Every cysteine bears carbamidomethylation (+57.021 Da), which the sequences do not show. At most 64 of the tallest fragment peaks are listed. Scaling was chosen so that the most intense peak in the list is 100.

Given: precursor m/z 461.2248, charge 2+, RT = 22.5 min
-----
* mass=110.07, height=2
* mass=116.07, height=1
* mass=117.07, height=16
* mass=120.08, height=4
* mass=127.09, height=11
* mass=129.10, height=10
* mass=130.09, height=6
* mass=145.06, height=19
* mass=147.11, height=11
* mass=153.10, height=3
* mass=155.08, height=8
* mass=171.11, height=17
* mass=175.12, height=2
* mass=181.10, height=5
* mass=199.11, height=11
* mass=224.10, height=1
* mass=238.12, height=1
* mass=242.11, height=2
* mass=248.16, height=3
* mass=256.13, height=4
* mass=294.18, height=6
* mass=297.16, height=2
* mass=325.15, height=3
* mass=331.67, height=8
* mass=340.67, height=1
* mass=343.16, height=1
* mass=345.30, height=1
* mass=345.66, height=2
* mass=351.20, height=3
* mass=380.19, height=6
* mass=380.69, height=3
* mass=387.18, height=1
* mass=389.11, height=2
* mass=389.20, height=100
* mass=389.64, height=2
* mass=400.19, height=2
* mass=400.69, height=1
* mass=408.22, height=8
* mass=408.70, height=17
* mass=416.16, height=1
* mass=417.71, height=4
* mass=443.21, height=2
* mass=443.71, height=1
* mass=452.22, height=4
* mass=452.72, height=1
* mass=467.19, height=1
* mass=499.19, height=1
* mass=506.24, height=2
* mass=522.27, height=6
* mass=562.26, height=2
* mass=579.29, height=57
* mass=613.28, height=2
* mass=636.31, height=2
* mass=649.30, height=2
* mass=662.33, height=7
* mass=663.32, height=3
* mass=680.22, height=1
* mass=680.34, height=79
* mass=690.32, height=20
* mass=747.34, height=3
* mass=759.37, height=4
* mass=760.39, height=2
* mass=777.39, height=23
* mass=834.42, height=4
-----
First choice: SGPTGNGGFK
Posterior probability: 0.99
PTMs: none
Chemical formula: C39H60N12O14
Monoisotopic mass: 920.4352 Da
Explained intensity: 87%
Backbone bonds with an ion: 9 of 9
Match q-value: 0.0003
Source protein: Peptidase S1 domain-containing protein (RvY_05670-1, A0A1D1UVT7)
Position in protein: 699-708
Measured neutral mass: 920.435 Da
Order not fixed by the main ion series: none
What each peak is: y8^2 389.20, y7 680.34, y6 579.29, y8 777.39, b2 145.06, y9-H2O^2 408.70, internal PT-CO 171.11, a2 117.07, y1 147.11, internal PT 199.11, internal GP-CO 127.09, y1-H2O 129.10, y4 408.22, y7-H2O^2 331.67, internal GP 155.08, y7-H2O 662.33, y8-H2O^2 380.19, y1-NH3 130.09, y5 522.27, y2 294.18, internal PT-H2O 181.10, imm(F) 120.08, y9 834.42, y9^2 417.71, internal GPT 256.13, parent-H2O^2 452.22, y8-H2O 759.37, b4-H2O 325.15, y3 351.20, b3 242.11, y6-NH3 562.26, parent-NH3^2 452.72, b4 343.16, b3-H2O 224.10, y7^2 340.67, internal GPT-H2O 238.12

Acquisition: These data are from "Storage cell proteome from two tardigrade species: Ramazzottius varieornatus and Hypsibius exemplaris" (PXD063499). Organisms in this study: Ramazzottius varieornatus and Hypsibius exemplaris. Conditions of this sample: material: storage cells; treatment: starved 48 h. Digestion: trypsin. Fragmentation: HCD; instrument: Orbitrap Exploris 480.